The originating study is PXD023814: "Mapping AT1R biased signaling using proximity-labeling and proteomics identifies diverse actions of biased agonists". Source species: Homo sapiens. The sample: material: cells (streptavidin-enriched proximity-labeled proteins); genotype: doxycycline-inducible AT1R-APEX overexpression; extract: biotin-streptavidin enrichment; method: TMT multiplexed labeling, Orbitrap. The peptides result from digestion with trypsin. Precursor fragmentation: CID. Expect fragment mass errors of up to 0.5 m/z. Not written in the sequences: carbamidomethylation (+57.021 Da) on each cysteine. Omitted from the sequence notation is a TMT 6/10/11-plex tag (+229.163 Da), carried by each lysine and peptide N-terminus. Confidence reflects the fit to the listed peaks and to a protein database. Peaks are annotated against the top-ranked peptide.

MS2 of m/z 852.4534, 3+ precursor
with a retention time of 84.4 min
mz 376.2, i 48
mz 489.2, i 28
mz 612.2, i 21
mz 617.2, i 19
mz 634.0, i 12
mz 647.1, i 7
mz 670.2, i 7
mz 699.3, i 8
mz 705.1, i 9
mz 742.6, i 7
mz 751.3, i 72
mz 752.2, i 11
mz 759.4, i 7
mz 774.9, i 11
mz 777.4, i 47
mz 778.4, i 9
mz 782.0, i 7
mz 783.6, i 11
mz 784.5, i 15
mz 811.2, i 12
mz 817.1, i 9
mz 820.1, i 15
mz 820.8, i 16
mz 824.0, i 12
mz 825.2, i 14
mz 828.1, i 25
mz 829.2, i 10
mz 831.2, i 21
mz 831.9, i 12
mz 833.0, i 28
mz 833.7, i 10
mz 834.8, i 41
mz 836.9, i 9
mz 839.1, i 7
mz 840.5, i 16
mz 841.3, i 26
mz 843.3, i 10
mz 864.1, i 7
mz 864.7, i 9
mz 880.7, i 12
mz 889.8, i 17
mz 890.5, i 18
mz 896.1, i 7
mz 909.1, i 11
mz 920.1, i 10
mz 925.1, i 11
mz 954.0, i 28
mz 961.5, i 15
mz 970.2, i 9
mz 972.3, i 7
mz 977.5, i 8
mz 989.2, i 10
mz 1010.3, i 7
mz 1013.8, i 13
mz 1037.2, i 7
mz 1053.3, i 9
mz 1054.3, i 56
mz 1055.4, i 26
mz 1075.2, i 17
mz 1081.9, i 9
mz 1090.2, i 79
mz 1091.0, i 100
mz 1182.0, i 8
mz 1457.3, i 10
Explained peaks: y1 +K at 376.2, y2 +L at 489.2, y3 +Q at 617.2, y4 +C at 777.4, y5 +L at 890.5, y11++ at 751.3, y13++ +PE at 864.7, b4 at 612.2, b5 +S at 699.3, b8 +EPE at 1054.3, b15++ at 889.8, b16++ +C at 970.2, b18++ +QL at 1091.0, y4-H2O at 759.4, y11-H2O++ at 742.6, y14-H2O++ at 920.1, b13-H2O++ at 774.9, y4 isotope at 778.4, b8 isotope at 1055.4
Top candidate: EGPVSEPEPGTQEVLCQLK
Posterior probability: 0.99
PTMs: only the fixed ones; Elemental formula: C105[13C]8H185N25[15N]2O37S; Monoisotopic mass: 2554.3354 Da; Mass error: +1.1 ppm; Intensity explained: 45%; From protein: Pleckstrin homology domain-containing family M member 2 (PLEKHM2, Q8IWE5); Position in protein: 536-554; Stretches of unproven order: E1-V4, P7-E8, P9-V14